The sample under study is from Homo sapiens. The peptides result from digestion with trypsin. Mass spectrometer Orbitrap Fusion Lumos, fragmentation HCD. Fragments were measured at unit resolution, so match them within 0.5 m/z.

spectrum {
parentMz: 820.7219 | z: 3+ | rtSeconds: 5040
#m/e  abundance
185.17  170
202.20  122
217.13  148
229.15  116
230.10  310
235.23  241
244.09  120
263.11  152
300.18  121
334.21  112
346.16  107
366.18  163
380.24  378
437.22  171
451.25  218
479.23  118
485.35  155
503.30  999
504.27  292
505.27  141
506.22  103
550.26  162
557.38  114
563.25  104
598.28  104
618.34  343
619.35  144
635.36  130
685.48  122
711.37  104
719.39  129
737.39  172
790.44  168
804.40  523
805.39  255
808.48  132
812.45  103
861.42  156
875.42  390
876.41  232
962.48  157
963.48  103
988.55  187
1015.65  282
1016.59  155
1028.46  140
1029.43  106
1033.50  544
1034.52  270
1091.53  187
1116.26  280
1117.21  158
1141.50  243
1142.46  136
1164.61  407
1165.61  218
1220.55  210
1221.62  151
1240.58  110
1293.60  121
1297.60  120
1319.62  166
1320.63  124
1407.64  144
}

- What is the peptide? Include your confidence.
  NDGGSPVTHYIVECLAWDPTGTK - firm, 99%

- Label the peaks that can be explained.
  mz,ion
230.10,b2
503.30,y5
504.27,y5 13C
618.34,y6
619.35,y6 13C
685.48,b13 2+
804.40,y7
805.39,y7 13C
875.42,y8
876.41,y8 13C
988.55,y9
1015.65,y18 2+
1028.46,b10
1029.43,b10 13C
1091.53,y10
1116.26,y21 2+
1141.50,b11
1142.46,b11 13C
1164.61,y22-H2O 2+
1220.55,y11
1221.62,y11 13C
1240.58,b12
1319.62,y12
1320.63,y12 13C

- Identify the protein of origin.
  Titin (TTN, Q8WZ42), residues 16964 to 16986.